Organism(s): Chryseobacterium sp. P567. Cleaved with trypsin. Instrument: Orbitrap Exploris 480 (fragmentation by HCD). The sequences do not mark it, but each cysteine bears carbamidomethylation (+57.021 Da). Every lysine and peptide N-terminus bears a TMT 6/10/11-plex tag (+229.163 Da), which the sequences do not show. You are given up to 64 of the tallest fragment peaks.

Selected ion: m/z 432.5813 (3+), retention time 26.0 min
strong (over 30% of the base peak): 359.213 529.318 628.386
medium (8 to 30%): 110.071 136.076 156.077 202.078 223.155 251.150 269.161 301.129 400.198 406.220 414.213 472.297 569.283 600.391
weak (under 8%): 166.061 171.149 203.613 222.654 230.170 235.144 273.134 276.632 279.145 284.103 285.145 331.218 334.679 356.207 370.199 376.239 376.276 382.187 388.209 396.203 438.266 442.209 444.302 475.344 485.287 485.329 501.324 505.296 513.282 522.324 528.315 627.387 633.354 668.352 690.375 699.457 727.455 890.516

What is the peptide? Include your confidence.
#1 EIGVVYHLH (0.99)

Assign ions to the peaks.
156.077,y1
269.161,y2
406.220,y3
203.613,y3^2
569.283,y4
285.145,y4^2
668.352,y5
334.679,y5^2
359.213,b1
472.297,b2
529.318,b3
628.386,b4
727.455,b5
890.516,b6
251.150,y2-H2O
388.209,y3-H2O
331.218,a1
444.302,a2
501.324,a3
600.391,a4
699.457,a5
273.134,internal-YH-CO
301.129,internal-YH
400.198,internal-VYH
414.213,internal-YHL
513.282,internal-VYHL
110.071,H immonium
136.076,Y immonium
230.170,intact tag

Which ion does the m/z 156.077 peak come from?
m/z 156.077 is assigned as y1, that is, the last residue (H), charge 1+.

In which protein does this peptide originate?
NADH-quinone oxidoreductase subunit C (nuoC, A0A1Z3W8V6, Chryseobacterium indologenes), residues 69 to 77; the same sequence is also encoded elsewhere (other genes: 1).